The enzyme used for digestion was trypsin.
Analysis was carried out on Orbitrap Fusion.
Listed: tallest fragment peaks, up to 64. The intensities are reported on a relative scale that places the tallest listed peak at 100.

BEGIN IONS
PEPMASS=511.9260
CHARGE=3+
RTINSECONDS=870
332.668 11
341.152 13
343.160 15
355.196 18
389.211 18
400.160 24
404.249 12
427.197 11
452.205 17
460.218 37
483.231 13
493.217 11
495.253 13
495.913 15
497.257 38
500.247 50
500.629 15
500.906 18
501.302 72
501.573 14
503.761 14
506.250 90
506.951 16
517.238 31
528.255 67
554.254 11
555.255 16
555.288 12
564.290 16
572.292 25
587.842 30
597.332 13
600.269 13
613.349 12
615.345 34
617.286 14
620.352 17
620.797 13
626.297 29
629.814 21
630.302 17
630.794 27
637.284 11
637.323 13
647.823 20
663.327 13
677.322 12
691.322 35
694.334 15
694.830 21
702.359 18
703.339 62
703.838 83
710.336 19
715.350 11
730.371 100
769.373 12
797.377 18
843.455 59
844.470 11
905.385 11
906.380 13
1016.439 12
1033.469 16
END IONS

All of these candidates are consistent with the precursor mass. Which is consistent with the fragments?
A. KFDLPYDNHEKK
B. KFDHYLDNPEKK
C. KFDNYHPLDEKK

Candidate B. Matched b and y ions stand at 5 for A, 14 for B and 5 for C.

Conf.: near certain
Fragment assignments: 730.371 is y6; 506.250 is precursor-NH3^3+; 703.838 is y11^2+ isotope; 501.302 is y4; 528.255 is b4; 703.339 is y11^2+; 843.455 is y7; 460.218 is b7^2+; 691.322 is b5; 615.345 is y5; 517.238 is b8^2+; 572.292 is y9^2+; 400.160 is int(FDH); 694.830 is y11-NH3^2+; 355.196 is int(PEK); 1033.469 is b8; 694.334 is b11^2+; 343.160 is int(LDN); 503.761 is y8^2+; 663.327 is a5; 620.797 is y10-H2O^2+; 495.253 is y8-NH3^2+; 597.332 is y5-H2O; 404.249 is y3; 1016.439 is b8-NH3